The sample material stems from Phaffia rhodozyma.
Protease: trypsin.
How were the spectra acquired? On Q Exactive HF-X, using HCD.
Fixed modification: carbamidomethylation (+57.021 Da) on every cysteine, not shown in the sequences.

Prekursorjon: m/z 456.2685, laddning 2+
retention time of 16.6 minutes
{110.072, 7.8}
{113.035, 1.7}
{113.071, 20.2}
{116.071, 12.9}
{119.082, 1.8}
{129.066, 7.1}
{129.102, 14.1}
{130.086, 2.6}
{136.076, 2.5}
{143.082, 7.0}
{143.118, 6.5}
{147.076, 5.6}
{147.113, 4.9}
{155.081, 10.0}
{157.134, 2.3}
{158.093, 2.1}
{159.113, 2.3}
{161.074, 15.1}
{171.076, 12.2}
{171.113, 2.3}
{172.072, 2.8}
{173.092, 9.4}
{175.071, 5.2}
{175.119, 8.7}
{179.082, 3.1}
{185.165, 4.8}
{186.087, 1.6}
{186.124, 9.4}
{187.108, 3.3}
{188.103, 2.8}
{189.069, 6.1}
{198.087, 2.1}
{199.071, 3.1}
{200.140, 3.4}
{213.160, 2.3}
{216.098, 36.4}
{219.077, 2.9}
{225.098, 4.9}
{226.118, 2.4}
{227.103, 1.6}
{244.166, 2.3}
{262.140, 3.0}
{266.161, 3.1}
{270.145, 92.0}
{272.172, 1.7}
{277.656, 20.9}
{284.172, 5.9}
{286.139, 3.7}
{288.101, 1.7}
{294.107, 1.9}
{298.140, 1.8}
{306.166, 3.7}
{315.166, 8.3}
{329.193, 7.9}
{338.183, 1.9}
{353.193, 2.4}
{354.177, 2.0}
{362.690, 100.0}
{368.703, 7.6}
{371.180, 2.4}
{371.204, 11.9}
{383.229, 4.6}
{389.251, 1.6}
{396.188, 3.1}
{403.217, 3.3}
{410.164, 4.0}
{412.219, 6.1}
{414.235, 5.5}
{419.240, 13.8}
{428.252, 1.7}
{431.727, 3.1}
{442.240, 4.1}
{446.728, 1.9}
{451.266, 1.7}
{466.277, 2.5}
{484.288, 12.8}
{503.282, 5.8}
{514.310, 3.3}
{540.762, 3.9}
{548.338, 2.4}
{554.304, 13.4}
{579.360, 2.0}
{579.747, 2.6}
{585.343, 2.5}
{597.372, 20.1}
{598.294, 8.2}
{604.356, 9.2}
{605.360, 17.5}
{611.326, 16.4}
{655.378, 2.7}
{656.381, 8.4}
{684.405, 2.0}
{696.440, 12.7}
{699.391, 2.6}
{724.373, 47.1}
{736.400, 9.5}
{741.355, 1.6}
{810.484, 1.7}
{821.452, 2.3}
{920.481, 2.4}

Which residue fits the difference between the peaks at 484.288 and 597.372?
The distance between the peaks is 113.084, which fits the residue mass of leucine or isoleucine (L/I), 113.084.

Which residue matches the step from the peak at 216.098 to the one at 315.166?
The match is valine (V): gap 99.068, residue mass 99.068.

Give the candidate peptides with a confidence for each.
TNVLISHK
Confidence in the match: 0.99

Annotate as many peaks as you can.
110.072: H immonium; 129.102: y(1)-18; 130.086: y(1)-17; 147.113: y(1); 188.103: a(2); 198.087: b(2)-18; 199.071: b(2)-17; 216.098: b(2); 266.161: y(2)-18; 284.172: y(2); 298.140: b(3)-17; 315.166: b(3); 353.193: y(3)-18; 354.177: y(3)-17; 371.204: y(3); 428.252: b(4); 466.277: y(4)-18; 484.288: y(4); 579.360: y(5)-18; 597.372: y(5); 696.440: y(6); 810.484: y(7)

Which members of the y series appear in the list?
y1, y2, y3, y4, y5, y6 and y7.

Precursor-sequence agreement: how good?
Theoretical m/z 456.2691; mass error -1.3 ppm.

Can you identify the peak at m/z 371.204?
What appears at m/z 371.204 is y(3), namely the last 3 residues (SHK), charge 1+.

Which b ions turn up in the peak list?
b2, b3 and b4.